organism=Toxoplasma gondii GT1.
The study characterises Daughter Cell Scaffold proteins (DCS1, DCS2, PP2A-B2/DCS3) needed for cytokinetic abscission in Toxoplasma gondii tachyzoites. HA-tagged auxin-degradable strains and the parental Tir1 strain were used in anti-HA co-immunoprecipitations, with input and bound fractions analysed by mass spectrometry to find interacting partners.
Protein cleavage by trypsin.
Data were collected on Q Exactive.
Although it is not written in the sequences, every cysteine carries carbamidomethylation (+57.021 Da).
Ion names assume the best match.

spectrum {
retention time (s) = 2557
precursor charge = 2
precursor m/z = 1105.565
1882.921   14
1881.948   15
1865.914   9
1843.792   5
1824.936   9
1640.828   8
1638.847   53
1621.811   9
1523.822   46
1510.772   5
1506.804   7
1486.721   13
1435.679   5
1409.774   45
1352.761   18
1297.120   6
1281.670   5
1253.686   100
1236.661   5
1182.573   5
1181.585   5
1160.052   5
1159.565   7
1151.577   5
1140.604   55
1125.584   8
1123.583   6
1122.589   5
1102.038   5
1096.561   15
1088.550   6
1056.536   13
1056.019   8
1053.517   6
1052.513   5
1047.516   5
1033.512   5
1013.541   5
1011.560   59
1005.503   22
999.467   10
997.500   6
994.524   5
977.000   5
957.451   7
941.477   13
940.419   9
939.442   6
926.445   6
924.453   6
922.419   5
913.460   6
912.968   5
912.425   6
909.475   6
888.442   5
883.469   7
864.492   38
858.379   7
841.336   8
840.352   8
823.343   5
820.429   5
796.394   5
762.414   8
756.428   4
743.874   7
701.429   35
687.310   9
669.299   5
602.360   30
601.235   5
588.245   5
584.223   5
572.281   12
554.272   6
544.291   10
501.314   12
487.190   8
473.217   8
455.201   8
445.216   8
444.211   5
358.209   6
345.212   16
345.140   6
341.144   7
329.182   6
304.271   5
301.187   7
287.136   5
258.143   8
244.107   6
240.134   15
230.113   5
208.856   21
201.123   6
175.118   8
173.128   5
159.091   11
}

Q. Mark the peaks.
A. y3 +PTK 345.212 | y4 +R 501.314 | y5 +T 602.360 | y6 +V 701.429 | y7 +Y 864.492 | y8 +F 1011.560 | y9 +E 1140.604 | y10 +L 1253.686 | y11 +V 1352.761 | y12 +G 1409.774 | y13 +N 1523.822 | y13(2+) 762.414 | y14 +D 1638.847 | y15 +W 1824.936 | y15(2+) 912.968 | y16 +G 1881.948 | y16(2+) 941.477 | y17(2+) +A 977.000 | y18(2+) +G 1005.503 | b2 +VT 201.123 | b3 +G 258.143 | b4 +A 329.182 | b6 +GW 572.281 | b7 +D 687.310 | b9 +NG 858.379 | b10 +V 957.451 | b17 1865.914 | y9-18 1122.589 | y9-17 1123.583 | y10-17 1236.661 | y13-17 1506.804 | y14-17 1621.811 | y19-17(2+) 1047.516 | b3-18 240.134 | b6-18 554.272 | b7-18 669.299 | b10-17 940.419 | b11-18 1052.513 | b17-18(2+) 924.453 | a2 173.128 | a4 301.187 | a6 544.291 | precursor-18(2+) 1096.561 | internal TGA 230.113 | internal GW 244.107 | internal TGAG 287.136 | immonium W 159.091

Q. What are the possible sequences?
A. VTGAGWDNGVLEFYVTRPTK [99%]